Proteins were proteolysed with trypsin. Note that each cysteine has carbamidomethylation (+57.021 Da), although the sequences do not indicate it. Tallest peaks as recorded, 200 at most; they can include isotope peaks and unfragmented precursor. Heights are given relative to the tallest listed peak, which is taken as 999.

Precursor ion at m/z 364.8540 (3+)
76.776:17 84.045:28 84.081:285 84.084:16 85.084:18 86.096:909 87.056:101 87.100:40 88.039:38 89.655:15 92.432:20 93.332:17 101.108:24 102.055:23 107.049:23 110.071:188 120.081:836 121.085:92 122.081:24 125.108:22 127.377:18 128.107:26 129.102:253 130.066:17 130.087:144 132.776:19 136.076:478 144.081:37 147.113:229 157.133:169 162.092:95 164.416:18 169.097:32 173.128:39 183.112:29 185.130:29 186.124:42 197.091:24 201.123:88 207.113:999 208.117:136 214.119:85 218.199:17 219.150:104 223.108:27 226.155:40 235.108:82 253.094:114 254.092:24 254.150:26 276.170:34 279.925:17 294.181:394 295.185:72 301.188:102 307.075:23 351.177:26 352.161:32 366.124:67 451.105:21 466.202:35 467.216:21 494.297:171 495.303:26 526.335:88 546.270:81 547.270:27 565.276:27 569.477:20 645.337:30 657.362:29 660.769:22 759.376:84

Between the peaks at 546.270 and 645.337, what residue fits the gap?
The step is 99.067; valine (V) has residue mass 99.068 and matches it.

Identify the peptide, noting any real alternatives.
SFVNVHDFK (confident)

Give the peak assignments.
[(147.113, "y1"), (294.181, "y2"), (546.270, "y4"), (645.337, "y5"), (759.376, "y6"), (235.108, "b2"), (129.102, "y1-H2O"), (130.087, "y1-NH3"), (276.170, "y2-H2O"), (207.113, "a2"), (186.124, "int(VN-CO)"), (214.119, "int(VN)"), (253.094, "int(HD)"), (351.177, "int(NVH)"), (352.161, "int(VHD)"), (466.202, "int(NVHD)"), (84.081, "imm(K-NH3)"), (87.056, "imm(N)"), (88.039, "imm(D)"), (101.108, "imm(K)"), (110.071, "imm(H)"), (120.081, "imm(F)"), (85.084, "imm(K-NH3) M+1"), (121.085, "imm(F) M+1"), (208.117, "a2 M+1"), (295.185, "y2 M+1"), (547.270, "y4 M+1")]

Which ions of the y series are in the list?
y1, y2, y4, y5 and y6.

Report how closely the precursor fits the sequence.
The expected m/z is 364.8539, making the error +0.2 ppm.